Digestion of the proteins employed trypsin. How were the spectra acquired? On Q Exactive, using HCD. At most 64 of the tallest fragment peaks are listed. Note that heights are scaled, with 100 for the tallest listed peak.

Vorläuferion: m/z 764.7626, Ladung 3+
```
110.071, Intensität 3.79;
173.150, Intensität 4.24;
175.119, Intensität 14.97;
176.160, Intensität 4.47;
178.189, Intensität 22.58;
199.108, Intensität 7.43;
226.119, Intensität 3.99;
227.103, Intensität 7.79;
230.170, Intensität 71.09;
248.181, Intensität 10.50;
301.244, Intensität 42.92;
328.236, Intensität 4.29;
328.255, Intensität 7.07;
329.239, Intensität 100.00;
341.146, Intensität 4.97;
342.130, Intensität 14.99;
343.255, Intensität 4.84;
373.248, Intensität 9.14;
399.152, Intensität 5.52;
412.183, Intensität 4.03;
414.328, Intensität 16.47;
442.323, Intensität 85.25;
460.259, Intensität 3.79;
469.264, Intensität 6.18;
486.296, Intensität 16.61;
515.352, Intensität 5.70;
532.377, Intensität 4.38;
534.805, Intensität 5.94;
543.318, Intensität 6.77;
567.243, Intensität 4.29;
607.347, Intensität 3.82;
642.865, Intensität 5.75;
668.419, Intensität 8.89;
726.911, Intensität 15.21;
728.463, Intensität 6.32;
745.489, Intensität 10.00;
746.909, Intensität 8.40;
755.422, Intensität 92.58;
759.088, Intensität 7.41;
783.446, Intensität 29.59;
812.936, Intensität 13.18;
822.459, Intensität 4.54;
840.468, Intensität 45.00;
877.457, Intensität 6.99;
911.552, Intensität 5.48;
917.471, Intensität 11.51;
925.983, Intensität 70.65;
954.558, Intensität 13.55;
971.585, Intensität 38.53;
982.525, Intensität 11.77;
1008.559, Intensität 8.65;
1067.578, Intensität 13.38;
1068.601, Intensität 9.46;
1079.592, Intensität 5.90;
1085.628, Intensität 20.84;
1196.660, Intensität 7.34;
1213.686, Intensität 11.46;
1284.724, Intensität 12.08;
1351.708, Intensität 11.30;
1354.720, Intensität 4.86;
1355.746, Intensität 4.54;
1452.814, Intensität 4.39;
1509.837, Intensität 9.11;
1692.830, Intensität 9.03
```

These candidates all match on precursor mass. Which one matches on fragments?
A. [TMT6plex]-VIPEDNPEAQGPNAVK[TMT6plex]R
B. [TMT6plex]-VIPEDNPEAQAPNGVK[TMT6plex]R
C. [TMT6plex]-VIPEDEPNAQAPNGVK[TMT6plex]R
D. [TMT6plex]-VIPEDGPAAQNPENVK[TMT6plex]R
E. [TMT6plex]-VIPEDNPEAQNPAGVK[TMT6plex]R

D.

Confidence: high, 99%
Annotated peaks: 175.119 y1; 199.108 internal-PE-CO; 226.119 internal-GPA; 227.103 internal-PE; 230.170 intact tag; 301.244 a1; 329.239 b1; 341.146 internal-NPE; 342.130 internal-PED; 373.248 y4++; 399.152 internal-PEDG; 414.328 a2; 442.323 b2; 486.296 y6++; 515.352 y2-NH3; 532.377 y2; 534.805 y7-NH3++; 543.318 y7++; 567.243 internal-PEDGPA; 607.347 y8++; 642.865 y9++; 668.419 b4; 726.911 y11++; 728.463 y4-NH3; 745.489 y4; 746.909 y12-NH3++; 755.422 y12++; 759.088 precursor-NH3+++; 783.446 b5; 812.936 y13++; 822.459 b6-H2O; 840.468 b6; 877.457 y14++; 917.471 y15-NH3++; 925.983 y15++; 954.558 y6-NH3; 971.585 y6; 982.525 y16++; 1008.559 b8; 1068.601 y7-NH3; 1079.592 b9; 1085.628 y7; 1196.660 y8-NH3; 1213.686 y8; 1284.724 y9; 1452.814 y11; 1509.837 y12